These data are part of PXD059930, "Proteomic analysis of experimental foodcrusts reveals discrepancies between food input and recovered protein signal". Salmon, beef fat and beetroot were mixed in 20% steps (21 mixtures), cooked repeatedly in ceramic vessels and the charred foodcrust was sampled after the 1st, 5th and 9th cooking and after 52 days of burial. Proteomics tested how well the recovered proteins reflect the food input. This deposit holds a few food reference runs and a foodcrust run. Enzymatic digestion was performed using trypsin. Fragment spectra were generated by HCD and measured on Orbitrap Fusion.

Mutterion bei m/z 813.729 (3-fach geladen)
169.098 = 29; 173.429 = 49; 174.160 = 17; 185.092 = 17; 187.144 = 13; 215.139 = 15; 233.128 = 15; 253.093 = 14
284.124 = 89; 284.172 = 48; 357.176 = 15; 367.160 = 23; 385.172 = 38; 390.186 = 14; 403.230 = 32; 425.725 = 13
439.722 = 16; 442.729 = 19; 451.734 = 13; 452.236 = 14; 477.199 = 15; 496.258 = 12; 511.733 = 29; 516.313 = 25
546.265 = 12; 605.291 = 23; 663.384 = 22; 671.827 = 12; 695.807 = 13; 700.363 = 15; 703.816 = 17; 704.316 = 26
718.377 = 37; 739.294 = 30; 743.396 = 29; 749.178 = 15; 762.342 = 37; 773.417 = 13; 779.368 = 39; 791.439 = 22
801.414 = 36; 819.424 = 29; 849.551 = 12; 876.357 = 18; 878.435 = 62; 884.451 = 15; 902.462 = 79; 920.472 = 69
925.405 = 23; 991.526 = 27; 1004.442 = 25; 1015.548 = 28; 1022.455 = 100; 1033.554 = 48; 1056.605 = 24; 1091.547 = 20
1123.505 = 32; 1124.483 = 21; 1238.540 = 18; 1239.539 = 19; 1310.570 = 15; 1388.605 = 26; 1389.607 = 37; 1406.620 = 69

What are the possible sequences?
KAEEFLTTIPADTPYSEFDHK (very strong)

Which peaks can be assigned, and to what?
y2 at 284.172, y4 at 546.265, y6 at 762.342, y7 at 925.405, y8 at 1022.455, y8^2 at 511.733, y9 at 1123.505, y10 at 1238.540, y12 at 1406.620, y12^2 at 703.816, b5 at 605.291, b6 at 718.377, b7 at 819.424, b8 at 920.472, b9 at 1033.554, y8-H2O at 1004.442, y12-H2O at 1388.605, y12-NH3 at 1389.607, b6-H2O at 700.363, b7-H2O at 801.414, b8-H2O at 902.462, b8-H2O^2 at 451.734, b9-H2O at 1015.548, int(PA) at 169.098, int(LT-CO) at 187.144, int(LT) at 215.139, int(DH) at 253.093, int(PAD) at 284.124, int(PADT) at 385.172, int(AEEF) at 477.199, int(PYSEFD) at 739.294, b8-H2O^2 iso1 at 452.236, y12^2 iso1 at 704.316, y10 iso1 at 1239.539

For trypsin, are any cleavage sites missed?
Cleavage did not occur after K1; the total is 1.